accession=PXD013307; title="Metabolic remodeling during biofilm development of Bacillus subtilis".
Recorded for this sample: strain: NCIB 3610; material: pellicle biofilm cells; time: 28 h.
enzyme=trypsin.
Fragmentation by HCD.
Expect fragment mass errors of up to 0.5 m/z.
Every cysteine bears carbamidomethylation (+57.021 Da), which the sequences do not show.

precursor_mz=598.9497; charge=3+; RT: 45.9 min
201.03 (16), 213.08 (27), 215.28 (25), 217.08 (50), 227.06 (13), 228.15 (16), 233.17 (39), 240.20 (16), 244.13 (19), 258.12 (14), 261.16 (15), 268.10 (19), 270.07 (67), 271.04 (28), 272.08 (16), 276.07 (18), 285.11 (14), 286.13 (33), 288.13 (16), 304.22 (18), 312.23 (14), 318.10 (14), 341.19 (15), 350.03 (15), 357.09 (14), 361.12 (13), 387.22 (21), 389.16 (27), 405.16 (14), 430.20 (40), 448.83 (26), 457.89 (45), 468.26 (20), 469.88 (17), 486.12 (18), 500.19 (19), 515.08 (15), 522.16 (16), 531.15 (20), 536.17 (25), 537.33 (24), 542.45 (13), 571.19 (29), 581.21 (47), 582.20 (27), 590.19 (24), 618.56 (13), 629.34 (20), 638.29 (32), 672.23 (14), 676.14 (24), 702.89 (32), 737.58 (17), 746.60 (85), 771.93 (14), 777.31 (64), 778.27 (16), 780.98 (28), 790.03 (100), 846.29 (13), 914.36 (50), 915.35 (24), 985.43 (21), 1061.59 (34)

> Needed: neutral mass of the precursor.
1793.827 Da, which is the difference m/z − 1.00728 multiplied by 3.

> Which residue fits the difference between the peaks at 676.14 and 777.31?
The gap equals 101.17 and corresponds to threonine (T), which has a residue mass of 101.05.

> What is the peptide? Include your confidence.
DTSSETLFHTMDAAIR
Posterior probability: 0.99
Alternatives: none

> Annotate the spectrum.
b2	217.08
y2-H2O	270.07
a3	276.07
b3-H2O	286.13
y2	288.13
y3-H2O	341.19
y7²⁺	389.16
y4	430.20
y8²⁺	457.89
y9²⁺	531.15
y11²⁺	638.29
y6	676.14
y12²⁺	702.89
y13²⁺	746.60
y7	777.31
y7 M+1	778.27
y14²⁺	790.03
y8	914.36
y8 M+1	915.35
y9	1061.59

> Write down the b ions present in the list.
b2.

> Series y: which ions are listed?
y2, y4, y6, y7, y8, y9, y11, y12, y13 and y14.

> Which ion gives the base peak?
The identity of the m/z 790.03 peak is y14²⁺: the last 14 residues (SSETLFHTMDAAIR), charge 2+.

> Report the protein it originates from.
Transcriptional regulatory protein YdfI (ydfI, P96686), residues 104 to 119.